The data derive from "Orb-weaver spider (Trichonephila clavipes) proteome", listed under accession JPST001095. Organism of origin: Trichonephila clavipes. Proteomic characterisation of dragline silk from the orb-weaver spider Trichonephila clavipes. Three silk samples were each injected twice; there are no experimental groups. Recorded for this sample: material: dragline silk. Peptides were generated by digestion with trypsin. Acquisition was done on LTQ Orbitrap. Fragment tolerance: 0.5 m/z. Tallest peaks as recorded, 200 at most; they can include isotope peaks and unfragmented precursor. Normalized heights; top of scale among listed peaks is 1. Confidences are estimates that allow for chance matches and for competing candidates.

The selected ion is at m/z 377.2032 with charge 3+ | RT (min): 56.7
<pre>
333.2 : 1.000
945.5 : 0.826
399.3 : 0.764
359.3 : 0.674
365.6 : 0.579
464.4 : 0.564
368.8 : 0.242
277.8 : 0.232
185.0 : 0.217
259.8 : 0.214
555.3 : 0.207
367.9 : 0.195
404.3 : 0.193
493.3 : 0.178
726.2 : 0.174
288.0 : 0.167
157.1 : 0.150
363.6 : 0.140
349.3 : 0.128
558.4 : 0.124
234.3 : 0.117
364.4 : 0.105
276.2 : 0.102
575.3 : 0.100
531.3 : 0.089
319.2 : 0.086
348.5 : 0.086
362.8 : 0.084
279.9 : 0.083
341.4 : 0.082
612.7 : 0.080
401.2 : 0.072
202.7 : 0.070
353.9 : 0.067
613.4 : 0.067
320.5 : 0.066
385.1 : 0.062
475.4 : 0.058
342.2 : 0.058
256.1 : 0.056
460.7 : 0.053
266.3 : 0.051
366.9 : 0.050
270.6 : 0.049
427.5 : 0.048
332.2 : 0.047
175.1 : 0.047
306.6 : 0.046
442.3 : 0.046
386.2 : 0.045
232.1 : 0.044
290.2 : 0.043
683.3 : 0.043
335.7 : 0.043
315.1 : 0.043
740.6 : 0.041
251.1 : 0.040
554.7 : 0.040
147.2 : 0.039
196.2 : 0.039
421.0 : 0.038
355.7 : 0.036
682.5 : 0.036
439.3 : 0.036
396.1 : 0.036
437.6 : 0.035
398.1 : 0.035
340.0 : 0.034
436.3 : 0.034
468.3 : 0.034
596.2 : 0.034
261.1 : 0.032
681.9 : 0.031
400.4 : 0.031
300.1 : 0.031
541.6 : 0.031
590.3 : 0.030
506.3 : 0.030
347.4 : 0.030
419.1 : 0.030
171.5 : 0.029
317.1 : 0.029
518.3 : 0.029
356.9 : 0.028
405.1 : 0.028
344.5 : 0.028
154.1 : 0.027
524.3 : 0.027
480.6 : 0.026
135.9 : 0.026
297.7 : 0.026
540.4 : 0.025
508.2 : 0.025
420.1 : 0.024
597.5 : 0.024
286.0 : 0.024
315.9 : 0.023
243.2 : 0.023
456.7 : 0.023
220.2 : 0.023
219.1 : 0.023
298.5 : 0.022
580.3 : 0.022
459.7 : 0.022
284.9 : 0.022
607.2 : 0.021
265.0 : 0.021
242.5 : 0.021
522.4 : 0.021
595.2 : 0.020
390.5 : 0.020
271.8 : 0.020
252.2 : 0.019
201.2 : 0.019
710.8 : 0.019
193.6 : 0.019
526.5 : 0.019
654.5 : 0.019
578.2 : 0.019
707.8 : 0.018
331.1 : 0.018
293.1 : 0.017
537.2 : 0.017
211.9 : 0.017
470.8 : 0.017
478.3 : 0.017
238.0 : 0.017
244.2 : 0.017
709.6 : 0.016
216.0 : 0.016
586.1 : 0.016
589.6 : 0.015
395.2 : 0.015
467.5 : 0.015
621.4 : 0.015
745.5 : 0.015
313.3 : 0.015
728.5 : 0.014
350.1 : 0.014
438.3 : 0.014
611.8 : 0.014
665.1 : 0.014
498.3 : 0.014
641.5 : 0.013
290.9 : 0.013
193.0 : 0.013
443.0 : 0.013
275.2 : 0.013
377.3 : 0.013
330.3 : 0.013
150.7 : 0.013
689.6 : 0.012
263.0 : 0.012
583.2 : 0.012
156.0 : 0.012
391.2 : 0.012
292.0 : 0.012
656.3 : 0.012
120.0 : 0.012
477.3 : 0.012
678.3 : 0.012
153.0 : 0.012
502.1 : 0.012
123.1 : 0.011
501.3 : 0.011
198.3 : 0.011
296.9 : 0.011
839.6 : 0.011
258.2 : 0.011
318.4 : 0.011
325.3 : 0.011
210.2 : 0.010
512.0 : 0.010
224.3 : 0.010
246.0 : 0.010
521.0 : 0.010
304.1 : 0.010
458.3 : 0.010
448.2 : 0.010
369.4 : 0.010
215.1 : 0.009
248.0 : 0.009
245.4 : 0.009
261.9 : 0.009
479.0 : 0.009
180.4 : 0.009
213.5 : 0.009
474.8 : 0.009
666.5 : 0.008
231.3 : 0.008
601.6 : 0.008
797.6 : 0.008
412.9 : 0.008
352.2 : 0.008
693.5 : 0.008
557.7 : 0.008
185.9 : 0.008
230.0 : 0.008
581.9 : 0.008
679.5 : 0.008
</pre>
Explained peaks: y(1) at 175.1, y(2) at 276.2, y(3) at 333.2, y(4) at 404.3, y(5) at 518.3, y(5)^2 at 259.8, y(6) at 575.3, y(6)^2 at 288.0, y(10) at 945.5, b(2) at 185.0, b(3) at 256.1, b(5) at 442.3, b(6) at 555.3, b(8)^2 at 363.6, b(9)^2 at 399.3, y(10)-H2O^2 at 464.4, y(1)-H2O or a(2) at 157.1, y(4)+i at 405.1
Best candidate: AIAEGLGNAGTR
Reliability: almost certain
PTMs: none
Chemical formula: C46H80N16O17
Calculated monoisotopic mass: 1128.5887 Da
Precursor mass error: -0.9 ppm
Source protein: Major ampullate spidroin 3B variant 3 (MaSp3B3, A0A8X6WIM3)
Organism: Trichonephila clavipes
Stretches of unproven order: A1-I2, E4-G5